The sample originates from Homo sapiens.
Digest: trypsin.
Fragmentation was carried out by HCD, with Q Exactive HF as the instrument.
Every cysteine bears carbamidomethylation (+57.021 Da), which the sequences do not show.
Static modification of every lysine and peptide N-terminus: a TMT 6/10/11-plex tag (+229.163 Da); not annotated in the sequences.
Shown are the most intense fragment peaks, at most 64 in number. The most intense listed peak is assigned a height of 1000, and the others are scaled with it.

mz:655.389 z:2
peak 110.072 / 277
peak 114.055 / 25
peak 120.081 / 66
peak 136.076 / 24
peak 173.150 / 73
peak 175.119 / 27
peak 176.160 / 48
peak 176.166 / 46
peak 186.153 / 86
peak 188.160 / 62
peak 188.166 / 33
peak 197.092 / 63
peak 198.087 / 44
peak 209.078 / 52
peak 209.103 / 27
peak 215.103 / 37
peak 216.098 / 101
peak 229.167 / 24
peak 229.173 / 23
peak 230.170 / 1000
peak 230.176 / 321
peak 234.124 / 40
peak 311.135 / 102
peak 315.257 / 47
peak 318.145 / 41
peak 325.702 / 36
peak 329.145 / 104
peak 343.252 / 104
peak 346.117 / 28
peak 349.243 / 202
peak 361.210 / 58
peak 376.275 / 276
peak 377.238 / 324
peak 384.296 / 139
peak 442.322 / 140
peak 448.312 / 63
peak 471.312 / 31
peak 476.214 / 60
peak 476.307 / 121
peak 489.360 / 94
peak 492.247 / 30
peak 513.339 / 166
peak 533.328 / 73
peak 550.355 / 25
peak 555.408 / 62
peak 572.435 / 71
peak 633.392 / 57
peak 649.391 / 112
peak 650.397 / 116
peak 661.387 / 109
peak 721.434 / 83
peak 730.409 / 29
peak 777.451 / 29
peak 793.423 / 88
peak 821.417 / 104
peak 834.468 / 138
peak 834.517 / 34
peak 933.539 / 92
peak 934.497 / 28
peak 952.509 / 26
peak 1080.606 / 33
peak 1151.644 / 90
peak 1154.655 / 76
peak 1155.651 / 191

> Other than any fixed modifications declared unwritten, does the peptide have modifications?
No modification to report.

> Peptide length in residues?
7 residues long.

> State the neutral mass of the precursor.
Applying (m/z − 1.00728) × 2 yields 1308.763 Da.

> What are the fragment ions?
230.170 [cleaved tag], 377.238 [b1], 376.275 [y1], 349.243 [a1], 834.468 [y5], 476.307 [b2], 649.391 [y3], 661.387 [b4], 821.417 [b5], 489.360 [y2], 933.539 [y6], 793.423 [a5], 533.328 [b3], 120.081 [immonium F], 448.312 [a2], 633.392 [a4], 777.451 [y4], 346.117 [int(GQC)], 934.497 [b6]

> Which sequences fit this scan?
FVGQCIK
Match confidence: 0.99
Could also be: none